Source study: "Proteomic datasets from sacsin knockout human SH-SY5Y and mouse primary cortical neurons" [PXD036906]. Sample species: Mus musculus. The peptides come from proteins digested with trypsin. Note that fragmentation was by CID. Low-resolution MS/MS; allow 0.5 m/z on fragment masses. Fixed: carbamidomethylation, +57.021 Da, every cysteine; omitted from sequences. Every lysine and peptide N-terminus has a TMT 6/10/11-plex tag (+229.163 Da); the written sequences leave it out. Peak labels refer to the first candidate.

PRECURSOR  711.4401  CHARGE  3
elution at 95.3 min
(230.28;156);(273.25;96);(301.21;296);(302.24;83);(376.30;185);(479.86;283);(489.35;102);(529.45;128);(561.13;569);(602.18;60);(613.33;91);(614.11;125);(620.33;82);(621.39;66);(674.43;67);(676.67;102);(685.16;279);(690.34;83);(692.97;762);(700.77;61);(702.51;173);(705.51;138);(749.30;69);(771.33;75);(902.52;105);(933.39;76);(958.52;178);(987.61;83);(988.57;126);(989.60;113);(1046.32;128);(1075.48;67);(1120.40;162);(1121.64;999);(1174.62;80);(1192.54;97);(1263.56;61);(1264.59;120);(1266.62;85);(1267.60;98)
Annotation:
a1+	301.21
y1+	376.30
y5++	479.86
b8-H2O++ or y6++	529.45
y13+++	602.18
b4+	613.33
b12++	700.77
precursor-H2O+++	705.51
a6+	771.33
y13++	902.52
y5+	958.52
b8+	1075.48
b9+	1174.62
Likeliest peptide: VLNGVSFEVPAGKK (0.90)
Monoisotopic mass: 2131.2974 Da | Precursor mass error: +0.5 ppm | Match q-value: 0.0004 | Taxon: Mus musculus